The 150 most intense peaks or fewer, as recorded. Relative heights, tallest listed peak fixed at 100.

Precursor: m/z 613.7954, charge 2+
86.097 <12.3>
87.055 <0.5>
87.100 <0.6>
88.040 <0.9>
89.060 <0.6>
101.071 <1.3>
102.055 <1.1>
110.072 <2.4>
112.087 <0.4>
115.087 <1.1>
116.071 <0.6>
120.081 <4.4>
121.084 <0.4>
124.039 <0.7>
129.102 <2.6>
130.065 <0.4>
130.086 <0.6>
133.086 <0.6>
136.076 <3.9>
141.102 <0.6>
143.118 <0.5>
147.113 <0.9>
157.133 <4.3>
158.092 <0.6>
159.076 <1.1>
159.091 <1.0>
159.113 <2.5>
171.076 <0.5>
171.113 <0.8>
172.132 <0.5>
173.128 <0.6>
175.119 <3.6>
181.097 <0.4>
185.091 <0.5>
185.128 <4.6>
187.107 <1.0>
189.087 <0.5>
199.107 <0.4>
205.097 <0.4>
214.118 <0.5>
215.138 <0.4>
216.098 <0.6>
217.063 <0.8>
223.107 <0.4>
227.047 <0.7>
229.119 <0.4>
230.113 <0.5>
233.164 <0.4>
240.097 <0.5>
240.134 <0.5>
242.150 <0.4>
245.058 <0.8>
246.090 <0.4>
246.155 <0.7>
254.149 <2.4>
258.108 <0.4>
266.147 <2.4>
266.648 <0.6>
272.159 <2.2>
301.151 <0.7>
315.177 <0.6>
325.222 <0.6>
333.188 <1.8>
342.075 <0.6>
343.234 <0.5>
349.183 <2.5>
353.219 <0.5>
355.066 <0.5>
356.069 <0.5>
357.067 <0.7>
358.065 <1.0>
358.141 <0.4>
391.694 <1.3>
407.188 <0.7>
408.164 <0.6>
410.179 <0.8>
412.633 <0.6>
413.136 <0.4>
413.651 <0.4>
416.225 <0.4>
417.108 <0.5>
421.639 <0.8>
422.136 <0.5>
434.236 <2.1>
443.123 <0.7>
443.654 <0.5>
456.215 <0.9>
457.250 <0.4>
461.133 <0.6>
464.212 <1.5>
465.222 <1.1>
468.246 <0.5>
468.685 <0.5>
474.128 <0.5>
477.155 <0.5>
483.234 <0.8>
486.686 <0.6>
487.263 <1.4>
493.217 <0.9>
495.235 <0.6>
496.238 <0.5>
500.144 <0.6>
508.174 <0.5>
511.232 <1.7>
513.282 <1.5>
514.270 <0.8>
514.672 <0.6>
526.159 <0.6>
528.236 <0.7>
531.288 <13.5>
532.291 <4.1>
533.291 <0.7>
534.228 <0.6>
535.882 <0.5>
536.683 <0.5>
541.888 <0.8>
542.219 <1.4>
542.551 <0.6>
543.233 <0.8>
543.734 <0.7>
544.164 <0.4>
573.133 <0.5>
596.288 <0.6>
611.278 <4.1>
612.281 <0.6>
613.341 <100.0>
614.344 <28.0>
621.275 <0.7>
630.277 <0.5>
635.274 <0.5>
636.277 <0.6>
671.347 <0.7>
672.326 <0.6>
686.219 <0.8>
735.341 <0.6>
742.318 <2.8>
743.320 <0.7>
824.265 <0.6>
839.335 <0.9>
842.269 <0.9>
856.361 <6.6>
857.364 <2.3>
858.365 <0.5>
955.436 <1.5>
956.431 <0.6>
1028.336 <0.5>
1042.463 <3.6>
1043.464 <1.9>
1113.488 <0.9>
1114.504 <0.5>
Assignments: 86.097 -> immonium L/I | 856.361 -> y7 | 185.128 -> b2 | 120.081 -> immonium F | 157.133 -> a2 | 611.278 -> y5 | 1042.463 -> y9 | 175.119 -> y1 | 742.318 -> y6 | 159.113 -> int(SV-CO) | 349.183 -> y3 | 254.149 -> b3-H2O | 857.364 -> y7 isotope | 272.159 -> b3 | 1043.464 -> y9 isotope | 955.436 -> y8 | 464.212 -> y4 | 159.076 -> int(AS) | 187.107 -> int(SV) | 839.335 -> y7-NH3 | 743.320 -> y6 isotope | 301.151 -> int(SVN) | 158.092 -> y1-NH3 | 612.281 -> y5 isotope | 956.431 -> y8 isotope | 87.100 -> immonium L/I isotope | 353.219 -> b4-H2O | 468.246 -> b5-NH3 | 214.118 -> int(VN) | 858.365 -> y7 2nd isotope | 87.055 -> immonium N | 246.090 -> int(NM) | 121.084 -> immonium F isotope | 112.087 -> immonium R-NH3
Top candidate: LASVNMFN[Deamidated]SSR
Chance of being right: 99%
PTMs: deamidation on N8 | Formula: C51H83N15O18S | Theoretical neutral mass: 1225.5761 Da | Precursor error: +0.1 ppm | Matched intensity: 24% | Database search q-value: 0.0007 | Precursor neutral mass: 1225.576 Da | Order not shown by the fragments: L1-A2

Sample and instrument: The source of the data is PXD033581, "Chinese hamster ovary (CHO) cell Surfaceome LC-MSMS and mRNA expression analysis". The sample was taken from Cricetulus griseus. Cell surface glycans oxidised with periodate, labelled with biocytin hydrazide; lysis, trypsin digestion, streptavidin capture of glycopeptides, PNGaseF release; nano-LC-ESI-MS/MS on Q Exactive HF-X. Sample details: strain: CHO cells; material: cells; extract: cell surface capture N-glycopeptides (biotin hydrazide, streptavidin, PNGaseF release). The proteins underwent trypsin digestion. The experiment used Q Exactive HF-X as its mass spectrometer.